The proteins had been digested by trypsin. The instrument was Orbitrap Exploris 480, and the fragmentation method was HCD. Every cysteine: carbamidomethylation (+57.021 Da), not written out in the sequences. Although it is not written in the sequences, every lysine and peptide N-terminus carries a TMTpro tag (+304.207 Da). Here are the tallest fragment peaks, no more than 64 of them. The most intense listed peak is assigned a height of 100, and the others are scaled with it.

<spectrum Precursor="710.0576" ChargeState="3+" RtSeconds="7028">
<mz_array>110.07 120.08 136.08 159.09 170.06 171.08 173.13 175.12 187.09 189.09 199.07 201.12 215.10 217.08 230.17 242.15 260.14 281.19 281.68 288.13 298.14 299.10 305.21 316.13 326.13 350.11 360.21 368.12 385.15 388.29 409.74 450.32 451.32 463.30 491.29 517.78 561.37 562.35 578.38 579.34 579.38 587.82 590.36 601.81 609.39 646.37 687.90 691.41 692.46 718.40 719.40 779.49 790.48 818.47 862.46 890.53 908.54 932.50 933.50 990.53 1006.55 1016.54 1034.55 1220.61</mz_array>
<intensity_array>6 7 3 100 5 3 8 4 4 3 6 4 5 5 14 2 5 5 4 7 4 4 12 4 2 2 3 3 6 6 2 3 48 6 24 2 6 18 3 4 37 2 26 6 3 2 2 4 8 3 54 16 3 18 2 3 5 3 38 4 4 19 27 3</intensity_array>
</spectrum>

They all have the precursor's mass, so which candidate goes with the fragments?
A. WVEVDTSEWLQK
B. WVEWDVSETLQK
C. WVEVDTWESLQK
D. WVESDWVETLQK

The peptide is WVEVDTWESLQK (C). b and y ions matched in the spectrum: 9 for A, 6 for B, 11 for C and 6 for D.

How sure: very high, 99%
Labelled peaks: 159.09 [imm W], 719.40 [b3], 451.32 [y1], 933.50 [b5], 579.38 [y2], 1034.55 [b6], 590.36 [b2], 491.29 [b1], 1016.54 [b6-H2O], 818.47 [b4], 562.35 [y2-NH3], 779.49 [y4], 305.21 [intact tag], 173.13 [internal-SL-CO], 692.46 [y3], 288.13 [internal-TW], 463.30 [a1], 199.07 [internal-DT-H2O], 561.37 [y2-H2O], 260.14 [internal-TW-CO], 908.54 [y5], 217.08 [internal-DT], 215.10 [internal-VD], 281.68 [y2-NH3^2+], 691.41 [a3], 1006.55 [a6], 316.13 [internal-WE], 201.12 [internal-SL], 790.48 [a4], 890.53 [y5-H2O], 189.09 [internal-DT-CO], 242.15 [internal-LQ]